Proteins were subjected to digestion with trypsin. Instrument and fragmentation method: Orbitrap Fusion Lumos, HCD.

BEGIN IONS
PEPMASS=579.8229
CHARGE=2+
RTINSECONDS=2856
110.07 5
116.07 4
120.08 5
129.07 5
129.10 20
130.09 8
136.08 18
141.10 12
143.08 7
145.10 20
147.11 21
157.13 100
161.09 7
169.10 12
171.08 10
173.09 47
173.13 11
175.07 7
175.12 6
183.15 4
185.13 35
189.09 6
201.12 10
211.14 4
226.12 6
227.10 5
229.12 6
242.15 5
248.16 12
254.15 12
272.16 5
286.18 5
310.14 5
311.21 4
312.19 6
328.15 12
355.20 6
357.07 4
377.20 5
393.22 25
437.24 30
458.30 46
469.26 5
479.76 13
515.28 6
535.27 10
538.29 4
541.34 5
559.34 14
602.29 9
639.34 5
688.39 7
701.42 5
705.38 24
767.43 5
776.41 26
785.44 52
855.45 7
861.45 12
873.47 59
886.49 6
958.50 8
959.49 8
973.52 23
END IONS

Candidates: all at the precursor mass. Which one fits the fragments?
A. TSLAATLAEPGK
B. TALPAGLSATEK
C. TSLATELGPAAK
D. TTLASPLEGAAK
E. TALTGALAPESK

B
Matched b and y ion counts: 2 for A, 9 for B, 2 for C, 1 for D and 6 for E.

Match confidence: confident
Peak assignments:
- 129.10: y1-H2O
- 130.09: y1-NH3
- 145.10: a2
- 147.11: y1
- 173.09: b2
- 226.12: int. PAG
- 242.15: int. AGL
- 286.18: b3
- 377.20: y3
- 437.24: y9^2+
- 535.27: y5
- 705.38: y7
- 776.41: y8
- 855.45: y9-H2O
- 873.47: y9